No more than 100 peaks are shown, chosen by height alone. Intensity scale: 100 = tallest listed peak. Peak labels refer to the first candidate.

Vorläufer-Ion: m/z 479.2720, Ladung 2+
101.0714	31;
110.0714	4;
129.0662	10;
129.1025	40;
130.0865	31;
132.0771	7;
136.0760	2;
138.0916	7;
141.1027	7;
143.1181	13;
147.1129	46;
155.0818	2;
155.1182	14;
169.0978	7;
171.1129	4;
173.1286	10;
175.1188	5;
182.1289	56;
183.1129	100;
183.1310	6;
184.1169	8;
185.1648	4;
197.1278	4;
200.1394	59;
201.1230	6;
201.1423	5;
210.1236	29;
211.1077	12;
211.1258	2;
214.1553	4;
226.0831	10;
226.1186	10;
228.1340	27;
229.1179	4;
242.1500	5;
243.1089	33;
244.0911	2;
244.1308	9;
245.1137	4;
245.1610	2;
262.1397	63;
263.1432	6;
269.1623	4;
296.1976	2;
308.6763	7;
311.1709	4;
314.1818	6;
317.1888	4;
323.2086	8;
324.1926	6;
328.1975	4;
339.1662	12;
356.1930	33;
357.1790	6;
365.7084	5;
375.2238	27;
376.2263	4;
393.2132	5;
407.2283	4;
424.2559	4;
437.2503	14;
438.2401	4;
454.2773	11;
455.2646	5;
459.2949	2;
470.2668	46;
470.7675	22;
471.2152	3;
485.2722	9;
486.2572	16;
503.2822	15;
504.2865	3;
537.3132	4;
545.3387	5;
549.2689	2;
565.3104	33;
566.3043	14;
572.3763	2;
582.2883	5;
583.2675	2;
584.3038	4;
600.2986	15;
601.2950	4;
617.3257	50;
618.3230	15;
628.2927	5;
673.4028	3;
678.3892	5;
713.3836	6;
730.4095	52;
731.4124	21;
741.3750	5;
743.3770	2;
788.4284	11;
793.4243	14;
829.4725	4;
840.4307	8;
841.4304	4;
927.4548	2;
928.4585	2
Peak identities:
- y1 +K, 147.1129
- y4 +EVQ, 503.2822
- y5 +N, 617.3257
- y7 +LV, 829.4725
- b2 +QL, 242.1500
- b4 +VN, 455.2646
- b5 +E, 584.3038
- y1-H2O, 129.1025
- y1-NH3, 130.0865
- y4-H2O, 485.2722
- y4-NH3, 486.2572
- y5-NH3, 600.2986
- b3-H2O, 323.2086
- b3-NH3, 324.1926
- b4-H2O, 437.2503
- b7-H2O, 793.4243
- a1, 101.0714
- a2, 214.1553
- precursor-H2O^2, 470.2668
- int. EVQ-H2O, 339.1662
- int. EVQ, 357.1790
- precursor-H2O^2+i, 470.7675
- y4+i, 504.2865
Likeliest peptide: QLVNEVQK
Chance of being right: 60%
Runners-up: QLVENVQK 10%
The peaks leave doubt about the order of one residue pair.

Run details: Derived from Drosophila melanogaster. The proteins were cleaved with trypsin. The fragmentation method was HCD, and the measurements were made on Q Exactive.